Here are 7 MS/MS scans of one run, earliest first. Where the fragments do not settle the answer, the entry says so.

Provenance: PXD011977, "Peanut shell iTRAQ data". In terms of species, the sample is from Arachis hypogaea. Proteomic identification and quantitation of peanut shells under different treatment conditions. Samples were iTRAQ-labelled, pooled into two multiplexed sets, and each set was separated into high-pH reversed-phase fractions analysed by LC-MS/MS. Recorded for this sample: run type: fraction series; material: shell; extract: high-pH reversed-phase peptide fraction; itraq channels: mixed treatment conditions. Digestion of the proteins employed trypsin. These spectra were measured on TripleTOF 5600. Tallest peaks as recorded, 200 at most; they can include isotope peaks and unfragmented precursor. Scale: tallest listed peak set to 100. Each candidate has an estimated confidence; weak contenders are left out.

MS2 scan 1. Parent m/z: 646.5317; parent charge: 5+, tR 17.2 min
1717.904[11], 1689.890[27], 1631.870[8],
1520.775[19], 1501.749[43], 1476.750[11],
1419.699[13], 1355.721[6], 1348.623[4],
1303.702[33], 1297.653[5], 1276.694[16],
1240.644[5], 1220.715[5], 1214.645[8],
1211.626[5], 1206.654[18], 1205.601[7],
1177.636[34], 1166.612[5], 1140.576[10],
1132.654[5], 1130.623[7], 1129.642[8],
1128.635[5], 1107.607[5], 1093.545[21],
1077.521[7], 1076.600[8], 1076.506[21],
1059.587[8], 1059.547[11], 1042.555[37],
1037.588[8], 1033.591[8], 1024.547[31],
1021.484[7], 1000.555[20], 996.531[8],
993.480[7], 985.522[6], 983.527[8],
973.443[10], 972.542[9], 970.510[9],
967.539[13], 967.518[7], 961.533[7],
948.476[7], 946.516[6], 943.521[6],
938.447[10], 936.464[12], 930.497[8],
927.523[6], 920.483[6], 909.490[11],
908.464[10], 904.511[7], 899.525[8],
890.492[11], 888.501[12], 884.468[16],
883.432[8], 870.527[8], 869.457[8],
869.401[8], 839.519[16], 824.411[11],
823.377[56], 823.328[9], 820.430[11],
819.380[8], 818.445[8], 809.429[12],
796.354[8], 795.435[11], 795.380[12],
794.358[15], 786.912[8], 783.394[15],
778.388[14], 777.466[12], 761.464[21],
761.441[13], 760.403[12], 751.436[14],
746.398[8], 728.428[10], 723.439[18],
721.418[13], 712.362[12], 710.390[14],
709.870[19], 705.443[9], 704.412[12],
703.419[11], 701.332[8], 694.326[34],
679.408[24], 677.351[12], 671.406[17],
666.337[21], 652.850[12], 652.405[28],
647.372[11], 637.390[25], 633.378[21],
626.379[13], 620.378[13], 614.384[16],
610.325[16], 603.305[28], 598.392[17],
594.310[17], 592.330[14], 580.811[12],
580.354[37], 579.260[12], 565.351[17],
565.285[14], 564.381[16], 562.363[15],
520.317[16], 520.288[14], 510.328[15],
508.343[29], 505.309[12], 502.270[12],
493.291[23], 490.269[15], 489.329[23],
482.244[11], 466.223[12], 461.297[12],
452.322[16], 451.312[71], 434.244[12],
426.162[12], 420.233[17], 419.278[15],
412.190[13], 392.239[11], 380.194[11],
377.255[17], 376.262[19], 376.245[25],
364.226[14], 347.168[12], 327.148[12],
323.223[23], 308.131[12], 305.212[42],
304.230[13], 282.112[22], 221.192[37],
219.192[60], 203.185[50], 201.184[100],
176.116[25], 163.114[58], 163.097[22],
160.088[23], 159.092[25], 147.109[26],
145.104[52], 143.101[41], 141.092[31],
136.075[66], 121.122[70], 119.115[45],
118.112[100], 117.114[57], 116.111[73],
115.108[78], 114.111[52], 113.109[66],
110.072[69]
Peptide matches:
  (itraq8)-NTLAGHSGYVNTVAVSPDGSLC(cam)ASGGK(itraq8) with an M+1 precursor | almost certain
Peak assignments:
110.072,imm H
113.109,reporter
114.111,reporter
115.108,reporter
116.111,reporter
117.114,reporter
118.112,reporter
119.115,reporter
121.122,reporter
136.075,imm Y
305.212,tag ion
451.312,y1+
490.269,y7-NH3++
508.343,y2+
565.351,y3+
594.310,b9-H2O++
603.305,b9++
633.378,b3+
652.405,y4+
652.850,b10++
704.412,b4+
709.870,b11++
723.439,y5+
760.403,b12++
761.441,b5+
967.539,b7-H2O+
985.522,b7+
996.531,y7+
1024.547,b8-H2O+
1042.555,b8+
1093.545,y19++
1140.576,y9+
1205.601,b9+
1501.749,b12-H2O+
1520.775,y13-H2O+
1689.890,b14+

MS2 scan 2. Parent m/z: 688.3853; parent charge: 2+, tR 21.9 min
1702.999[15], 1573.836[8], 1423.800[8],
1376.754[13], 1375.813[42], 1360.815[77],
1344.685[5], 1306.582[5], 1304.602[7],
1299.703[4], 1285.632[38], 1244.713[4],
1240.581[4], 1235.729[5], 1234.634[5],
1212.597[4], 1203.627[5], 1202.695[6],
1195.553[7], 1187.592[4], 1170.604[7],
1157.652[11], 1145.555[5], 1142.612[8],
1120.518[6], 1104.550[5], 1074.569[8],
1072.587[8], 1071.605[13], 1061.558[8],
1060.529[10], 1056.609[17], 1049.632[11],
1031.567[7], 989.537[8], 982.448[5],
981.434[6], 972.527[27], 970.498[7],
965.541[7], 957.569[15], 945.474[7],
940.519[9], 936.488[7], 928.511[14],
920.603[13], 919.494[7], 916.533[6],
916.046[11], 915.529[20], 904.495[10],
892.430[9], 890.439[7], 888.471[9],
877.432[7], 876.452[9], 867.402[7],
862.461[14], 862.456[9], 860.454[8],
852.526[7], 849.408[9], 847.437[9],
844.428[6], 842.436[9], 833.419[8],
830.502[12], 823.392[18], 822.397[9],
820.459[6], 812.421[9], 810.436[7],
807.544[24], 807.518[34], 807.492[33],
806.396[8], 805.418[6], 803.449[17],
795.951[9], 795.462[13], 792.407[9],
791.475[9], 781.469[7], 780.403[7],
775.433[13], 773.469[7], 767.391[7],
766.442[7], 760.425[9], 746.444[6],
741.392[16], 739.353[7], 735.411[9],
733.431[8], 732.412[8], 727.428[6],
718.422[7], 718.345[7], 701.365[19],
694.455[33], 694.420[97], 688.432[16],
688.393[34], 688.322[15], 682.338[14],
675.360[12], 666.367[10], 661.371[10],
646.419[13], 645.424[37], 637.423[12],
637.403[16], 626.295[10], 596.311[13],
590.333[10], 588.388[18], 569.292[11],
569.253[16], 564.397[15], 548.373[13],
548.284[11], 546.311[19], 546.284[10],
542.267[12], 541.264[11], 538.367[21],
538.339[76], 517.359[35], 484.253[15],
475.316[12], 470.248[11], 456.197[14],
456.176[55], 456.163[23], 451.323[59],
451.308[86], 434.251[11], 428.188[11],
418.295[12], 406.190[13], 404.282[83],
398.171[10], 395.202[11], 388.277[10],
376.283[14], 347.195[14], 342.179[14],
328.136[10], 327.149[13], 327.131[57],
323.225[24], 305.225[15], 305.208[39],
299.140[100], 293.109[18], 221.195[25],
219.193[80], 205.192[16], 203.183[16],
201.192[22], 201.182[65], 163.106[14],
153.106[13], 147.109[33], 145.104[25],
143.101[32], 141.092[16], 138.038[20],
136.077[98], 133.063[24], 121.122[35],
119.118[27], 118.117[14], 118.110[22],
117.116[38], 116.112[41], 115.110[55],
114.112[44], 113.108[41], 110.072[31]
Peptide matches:
  YYEILGVSK(itraq8) | more likely than not
Peak assignments:
113.108,reporter
114.112,reporter
115.110,reporter
116.112,reporter
117.116,reporter
118.110,reporter
118.117,reporter
119.118,reporter
121.122,reporter
136.077,imm Y
299.140,a2+
305.208,tag ion
327.131,b2+
328.136,b2+ 13C
428.188,a3+
451.323,y1+
456.176,b3+
538.339,y2+
541.264,a4+
569.253,b4+
637.423,y3+
682.338,b5+
739.353,b6+
807.518,y5+
920.603,y6+
1049.632,y7+

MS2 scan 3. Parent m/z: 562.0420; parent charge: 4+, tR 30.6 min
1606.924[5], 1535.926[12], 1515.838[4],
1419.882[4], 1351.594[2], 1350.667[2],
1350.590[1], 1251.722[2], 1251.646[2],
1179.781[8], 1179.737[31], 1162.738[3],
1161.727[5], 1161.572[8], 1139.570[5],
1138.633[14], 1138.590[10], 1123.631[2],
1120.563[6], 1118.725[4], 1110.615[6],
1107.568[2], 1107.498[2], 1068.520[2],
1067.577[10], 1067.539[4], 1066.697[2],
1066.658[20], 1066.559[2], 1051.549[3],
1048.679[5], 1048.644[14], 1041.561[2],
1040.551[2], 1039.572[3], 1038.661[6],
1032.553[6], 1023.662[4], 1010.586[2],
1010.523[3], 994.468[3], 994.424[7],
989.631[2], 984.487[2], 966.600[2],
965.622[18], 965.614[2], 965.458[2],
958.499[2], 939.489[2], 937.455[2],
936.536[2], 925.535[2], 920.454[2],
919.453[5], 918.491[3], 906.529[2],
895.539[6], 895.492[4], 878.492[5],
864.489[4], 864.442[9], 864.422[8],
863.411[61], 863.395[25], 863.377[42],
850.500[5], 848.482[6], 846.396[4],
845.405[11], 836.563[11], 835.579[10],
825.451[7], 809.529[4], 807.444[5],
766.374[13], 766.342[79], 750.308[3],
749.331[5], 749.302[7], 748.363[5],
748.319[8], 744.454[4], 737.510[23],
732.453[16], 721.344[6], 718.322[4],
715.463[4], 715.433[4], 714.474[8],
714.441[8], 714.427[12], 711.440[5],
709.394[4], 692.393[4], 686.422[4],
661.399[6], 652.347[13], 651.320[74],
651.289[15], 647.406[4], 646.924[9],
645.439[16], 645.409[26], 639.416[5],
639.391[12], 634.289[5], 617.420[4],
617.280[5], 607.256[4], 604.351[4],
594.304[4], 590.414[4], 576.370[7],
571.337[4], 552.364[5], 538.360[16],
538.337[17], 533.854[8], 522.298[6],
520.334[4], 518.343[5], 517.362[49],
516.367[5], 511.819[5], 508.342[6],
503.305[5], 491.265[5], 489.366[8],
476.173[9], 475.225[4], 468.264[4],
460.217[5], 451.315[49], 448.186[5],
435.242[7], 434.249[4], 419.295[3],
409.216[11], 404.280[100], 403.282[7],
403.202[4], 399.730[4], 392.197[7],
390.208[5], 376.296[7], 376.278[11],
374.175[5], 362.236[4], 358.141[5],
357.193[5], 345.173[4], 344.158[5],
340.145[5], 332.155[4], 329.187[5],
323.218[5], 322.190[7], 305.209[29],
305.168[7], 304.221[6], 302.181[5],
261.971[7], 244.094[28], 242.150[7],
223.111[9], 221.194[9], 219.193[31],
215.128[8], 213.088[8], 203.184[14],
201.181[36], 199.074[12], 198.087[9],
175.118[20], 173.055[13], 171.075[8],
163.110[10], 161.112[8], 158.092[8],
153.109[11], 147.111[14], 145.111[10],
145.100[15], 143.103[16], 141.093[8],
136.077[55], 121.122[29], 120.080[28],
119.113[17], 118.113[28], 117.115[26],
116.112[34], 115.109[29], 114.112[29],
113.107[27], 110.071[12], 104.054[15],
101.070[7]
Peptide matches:
  (itraq8)-VLQSYNGAIMPN(deam)GGQSFR with an M+1 precursor | highly likely
Peak assignments:
101.070,imm Q
104.054,imm M
113.107,reporter
114.112,reporter
115.109,reporter
116.112,reporter
117.115,reporter
118.113,reporter
119.113,reporter
121.122,reporter
136.077,imm Y
158.092,y1-NH3+
175.118,y1+
242.150,internal GAI
305.209,tag ion
322.190,y2+
376.278,a1+
404.280,b1+
409.216,y3+
489.366,a2+
517.362,b2+
594.304,y5+
617.420,a3+
634.289,y6-NH3+
651.320,y6+
714.441,b4-H2O+
732.453,b4+
766.342,y7+
863.395,y8+
878.492,b5-NH3+
994.424,y9+

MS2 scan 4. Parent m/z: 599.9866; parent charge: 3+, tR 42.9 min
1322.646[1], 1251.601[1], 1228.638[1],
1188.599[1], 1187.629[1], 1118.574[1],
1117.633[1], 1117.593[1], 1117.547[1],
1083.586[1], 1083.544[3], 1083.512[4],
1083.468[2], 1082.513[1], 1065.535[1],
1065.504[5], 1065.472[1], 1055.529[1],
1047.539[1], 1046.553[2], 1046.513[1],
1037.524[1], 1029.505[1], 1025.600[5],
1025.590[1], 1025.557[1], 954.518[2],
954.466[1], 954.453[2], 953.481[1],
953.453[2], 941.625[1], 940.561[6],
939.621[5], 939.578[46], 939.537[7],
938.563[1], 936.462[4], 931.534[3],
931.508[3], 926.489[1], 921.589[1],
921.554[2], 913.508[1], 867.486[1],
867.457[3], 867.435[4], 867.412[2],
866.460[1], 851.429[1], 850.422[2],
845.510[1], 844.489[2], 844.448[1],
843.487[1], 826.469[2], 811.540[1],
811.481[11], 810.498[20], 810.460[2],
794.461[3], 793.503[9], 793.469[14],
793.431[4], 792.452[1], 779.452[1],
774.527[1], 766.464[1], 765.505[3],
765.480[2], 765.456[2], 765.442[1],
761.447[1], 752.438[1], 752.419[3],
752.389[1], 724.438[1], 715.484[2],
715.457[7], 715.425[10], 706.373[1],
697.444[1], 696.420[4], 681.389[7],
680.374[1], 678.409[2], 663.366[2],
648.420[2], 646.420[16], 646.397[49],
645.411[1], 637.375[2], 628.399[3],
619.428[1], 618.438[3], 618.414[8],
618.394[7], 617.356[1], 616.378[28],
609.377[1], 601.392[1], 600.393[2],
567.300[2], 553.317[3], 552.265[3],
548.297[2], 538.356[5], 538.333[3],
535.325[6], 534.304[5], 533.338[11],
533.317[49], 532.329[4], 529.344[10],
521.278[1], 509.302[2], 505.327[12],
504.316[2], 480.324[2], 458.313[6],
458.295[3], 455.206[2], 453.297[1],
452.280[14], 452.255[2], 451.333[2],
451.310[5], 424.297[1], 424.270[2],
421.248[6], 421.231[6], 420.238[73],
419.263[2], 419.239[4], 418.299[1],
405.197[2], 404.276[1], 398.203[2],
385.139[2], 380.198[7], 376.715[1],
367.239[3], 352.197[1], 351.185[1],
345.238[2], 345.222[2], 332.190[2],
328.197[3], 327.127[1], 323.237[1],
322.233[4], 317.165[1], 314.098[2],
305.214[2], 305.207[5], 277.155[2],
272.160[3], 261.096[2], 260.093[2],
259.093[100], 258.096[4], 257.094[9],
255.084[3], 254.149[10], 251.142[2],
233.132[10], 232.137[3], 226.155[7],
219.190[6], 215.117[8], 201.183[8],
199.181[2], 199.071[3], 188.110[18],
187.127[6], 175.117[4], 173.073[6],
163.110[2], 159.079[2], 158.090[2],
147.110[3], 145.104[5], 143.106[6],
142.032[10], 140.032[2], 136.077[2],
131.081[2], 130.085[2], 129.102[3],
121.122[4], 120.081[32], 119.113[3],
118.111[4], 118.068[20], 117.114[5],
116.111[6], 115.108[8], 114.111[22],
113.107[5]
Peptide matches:
  (itraq8)-FTQAN(deam)SEVSALLGR | highly likely
Peak assignments:
113.107,reporter
114.111,reporter
115.108,reporter
116.111,reporter
117.114,reporter
118.111,reporter
119.113,reporter
121.122,reporter
158.090,y1-NH3+
175.117,y1+
215.117,y2-NH3+
232.137,y2+
305.214,tag ion
328.197,y3-NH3+
345.222,y3+
452.280,b1+
458.313,y4+
529.344,y5+
535.325,b2-H2O+
553.317,b2+
616.378,y6+
663.366,b3-H2O+
681.389,b3+
697.444,y7-H2O+
715.457,y7+
752.419,b4+
826.469,y8-H2O+
844.489,y8+
850.422,b5-NH3+
851.429,b5-NH3+ 13C
867.457,b5+
913.508,y9-H2O+
931.508,y9+
936.462,b6-H2O+
1029.505,y10-NH3+
1046.553,y10+
1055.529,a7+
1065.504,b7-H2O+
1083.512,b7+
1117.593,y11+
1228.638,y12-NH3+
1251.601,b9-H2O+
1322.646,b10-H2O+

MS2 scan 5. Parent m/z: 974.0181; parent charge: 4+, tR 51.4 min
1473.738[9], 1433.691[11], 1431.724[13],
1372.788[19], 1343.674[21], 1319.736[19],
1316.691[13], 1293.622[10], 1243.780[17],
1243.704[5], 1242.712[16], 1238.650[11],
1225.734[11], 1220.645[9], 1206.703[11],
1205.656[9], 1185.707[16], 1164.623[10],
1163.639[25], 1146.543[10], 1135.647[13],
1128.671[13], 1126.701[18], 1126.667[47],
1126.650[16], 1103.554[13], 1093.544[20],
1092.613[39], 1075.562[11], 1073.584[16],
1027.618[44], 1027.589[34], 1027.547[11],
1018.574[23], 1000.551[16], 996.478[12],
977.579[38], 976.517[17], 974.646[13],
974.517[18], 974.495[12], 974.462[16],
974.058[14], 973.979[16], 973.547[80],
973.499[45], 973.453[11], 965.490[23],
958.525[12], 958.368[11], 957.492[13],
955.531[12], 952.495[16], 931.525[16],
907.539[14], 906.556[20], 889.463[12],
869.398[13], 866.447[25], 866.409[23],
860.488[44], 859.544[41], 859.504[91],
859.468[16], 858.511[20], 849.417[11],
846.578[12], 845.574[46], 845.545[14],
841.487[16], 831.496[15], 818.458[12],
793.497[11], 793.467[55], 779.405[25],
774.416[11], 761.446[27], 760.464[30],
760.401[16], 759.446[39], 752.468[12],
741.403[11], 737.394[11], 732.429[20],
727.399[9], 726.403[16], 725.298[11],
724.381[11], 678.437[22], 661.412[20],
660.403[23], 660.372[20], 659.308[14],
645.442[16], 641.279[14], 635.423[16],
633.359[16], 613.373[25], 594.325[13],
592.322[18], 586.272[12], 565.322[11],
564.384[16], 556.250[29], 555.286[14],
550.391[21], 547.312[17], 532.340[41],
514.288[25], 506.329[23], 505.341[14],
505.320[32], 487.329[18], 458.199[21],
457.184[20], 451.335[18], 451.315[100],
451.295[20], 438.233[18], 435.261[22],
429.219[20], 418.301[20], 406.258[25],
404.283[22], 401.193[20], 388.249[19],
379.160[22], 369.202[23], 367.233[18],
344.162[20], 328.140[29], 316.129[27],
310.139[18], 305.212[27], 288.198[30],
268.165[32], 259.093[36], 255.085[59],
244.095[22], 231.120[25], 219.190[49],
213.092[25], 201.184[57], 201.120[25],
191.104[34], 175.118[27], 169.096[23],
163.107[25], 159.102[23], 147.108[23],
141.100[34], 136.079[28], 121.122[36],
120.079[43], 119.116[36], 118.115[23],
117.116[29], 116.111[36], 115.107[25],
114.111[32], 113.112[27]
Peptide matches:
  (itraq8)-TVPSAVPAVVFLSGGQSEEEATLNLN(deam)AIN(deam)QVK(itraq8) | highly likely
Peak assignments:
113.112,reporter
114.111,reporter
115.107,reporter
116.111,reporter
117.116,reporter
118.115,reporter
119.116,reporter
121.122,reporter
268.165,internal AVP
305.212,tag ion
367.233,internal VPAV
406.258,b1+
451.315,y1+
505.320,b2+
550.391,y2+
660.372,y9++
678.437,y3+
760.464,b5+
793.467,y4+
841.487,b6-H2O+
859.504,b6+
906.556,y5+
977.579,y6+
1027.618,b8+
1092.613,y7+
1126.667,b9+
1225.734,b10+
1319.736,y9+
1372.788,b11+

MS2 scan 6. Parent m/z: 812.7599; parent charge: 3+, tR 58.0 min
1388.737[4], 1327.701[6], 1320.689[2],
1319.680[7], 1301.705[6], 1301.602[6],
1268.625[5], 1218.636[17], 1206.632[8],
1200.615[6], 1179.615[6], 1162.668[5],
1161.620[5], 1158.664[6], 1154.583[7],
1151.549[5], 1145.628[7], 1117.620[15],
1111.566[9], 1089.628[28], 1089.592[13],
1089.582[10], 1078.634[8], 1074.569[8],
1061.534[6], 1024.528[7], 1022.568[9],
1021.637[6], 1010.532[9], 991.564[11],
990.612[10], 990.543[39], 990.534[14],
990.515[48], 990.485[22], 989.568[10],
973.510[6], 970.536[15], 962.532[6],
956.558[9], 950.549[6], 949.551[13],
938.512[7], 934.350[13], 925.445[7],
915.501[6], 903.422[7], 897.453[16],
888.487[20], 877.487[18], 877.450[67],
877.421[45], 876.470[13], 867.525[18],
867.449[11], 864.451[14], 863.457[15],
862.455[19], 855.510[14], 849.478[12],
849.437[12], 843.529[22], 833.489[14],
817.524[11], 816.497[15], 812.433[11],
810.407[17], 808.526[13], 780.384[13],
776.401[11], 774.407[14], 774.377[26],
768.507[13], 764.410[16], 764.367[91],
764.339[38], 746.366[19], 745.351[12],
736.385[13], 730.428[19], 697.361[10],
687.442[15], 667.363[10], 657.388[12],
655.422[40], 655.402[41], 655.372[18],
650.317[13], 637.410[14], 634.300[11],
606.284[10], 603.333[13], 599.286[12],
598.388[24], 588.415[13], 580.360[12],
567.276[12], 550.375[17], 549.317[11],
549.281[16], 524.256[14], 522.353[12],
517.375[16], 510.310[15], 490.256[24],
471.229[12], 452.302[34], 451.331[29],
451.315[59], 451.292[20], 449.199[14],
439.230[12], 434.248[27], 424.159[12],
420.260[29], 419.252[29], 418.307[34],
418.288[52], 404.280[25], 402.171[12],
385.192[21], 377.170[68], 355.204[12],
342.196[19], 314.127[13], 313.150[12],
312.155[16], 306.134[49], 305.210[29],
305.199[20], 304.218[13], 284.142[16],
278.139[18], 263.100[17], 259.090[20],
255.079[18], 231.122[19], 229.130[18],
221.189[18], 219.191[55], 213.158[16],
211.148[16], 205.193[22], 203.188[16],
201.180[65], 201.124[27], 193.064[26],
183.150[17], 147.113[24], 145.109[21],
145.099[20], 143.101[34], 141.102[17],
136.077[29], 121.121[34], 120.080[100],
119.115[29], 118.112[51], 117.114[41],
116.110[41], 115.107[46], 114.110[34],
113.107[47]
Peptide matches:
  (itraq8)-EN(deam)TNIIVETFDSLGFK(itraq8) | highly likely
Peak assignments:
113.107,reporter
114.110,reporter
115.107,reporter
116.110,reporter
117.114,reporter
118.112,reporter
119.115,reporter
121.121,reporter
305.210,tag ion
419.252,y5-H2O++
434.248,b1+
451.315,y1+
549.281,b2+
598.388,y2+
650.317,b3+
655.402,y3+
746.366,b4-H2O+
764.367,b4+
768.507,y4+
855.510,y5+
877.450,b5+
970.536,y6+
973.510,b6-NH3+
990.543,b6+
1089.592,b7+
1117.620,y7+
1200.615,b8-H2O+
1218.636,b8+
1319.680,b9+
1320.689,b9+ 13C

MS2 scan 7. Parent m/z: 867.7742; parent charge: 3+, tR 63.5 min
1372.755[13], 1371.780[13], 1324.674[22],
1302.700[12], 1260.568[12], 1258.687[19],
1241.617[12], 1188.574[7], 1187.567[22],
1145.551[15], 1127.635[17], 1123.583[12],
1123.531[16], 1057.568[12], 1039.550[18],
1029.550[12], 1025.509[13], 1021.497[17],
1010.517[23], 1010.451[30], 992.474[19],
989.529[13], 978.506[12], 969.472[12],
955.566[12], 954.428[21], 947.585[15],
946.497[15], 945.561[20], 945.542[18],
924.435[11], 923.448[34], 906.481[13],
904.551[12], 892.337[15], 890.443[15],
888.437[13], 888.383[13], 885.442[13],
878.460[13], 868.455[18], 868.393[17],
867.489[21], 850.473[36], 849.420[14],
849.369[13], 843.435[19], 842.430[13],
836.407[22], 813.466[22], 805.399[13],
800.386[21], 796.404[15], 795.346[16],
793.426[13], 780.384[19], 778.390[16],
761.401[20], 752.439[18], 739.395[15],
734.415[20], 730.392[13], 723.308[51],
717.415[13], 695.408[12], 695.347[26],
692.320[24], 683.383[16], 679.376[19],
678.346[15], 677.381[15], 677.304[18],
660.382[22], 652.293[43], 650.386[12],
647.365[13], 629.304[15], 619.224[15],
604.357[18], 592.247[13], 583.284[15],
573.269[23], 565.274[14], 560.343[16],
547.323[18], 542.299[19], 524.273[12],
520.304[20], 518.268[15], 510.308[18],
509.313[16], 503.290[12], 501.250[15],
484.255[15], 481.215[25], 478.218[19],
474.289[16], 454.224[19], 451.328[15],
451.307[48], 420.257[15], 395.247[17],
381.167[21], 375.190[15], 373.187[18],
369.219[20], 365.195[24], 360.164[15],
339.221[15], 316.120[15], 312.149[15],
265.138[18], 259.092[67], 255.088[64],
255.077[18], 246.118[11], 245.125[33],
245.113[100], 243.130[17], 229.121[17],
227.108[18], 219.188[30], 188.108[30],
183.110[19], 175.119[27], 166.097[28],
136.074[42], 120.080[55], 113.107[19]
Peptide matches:
  (itraq8)-EIM(ox)PILMDTLISSLASSSSER with an M+1 precursor | less likely
  (itraq8)-EIMPILM(ox)DTLISSLASSSSER with an M+1 precursor | less likely
Localization is not certain.
Peak assignments under the best match:
113.107,reporter
175.119,y1+
373.187,y3-H2O+
478.218,y4+
652.293,y6+
836.407,y8+
923.448,y9+
992.474,y10-H2O+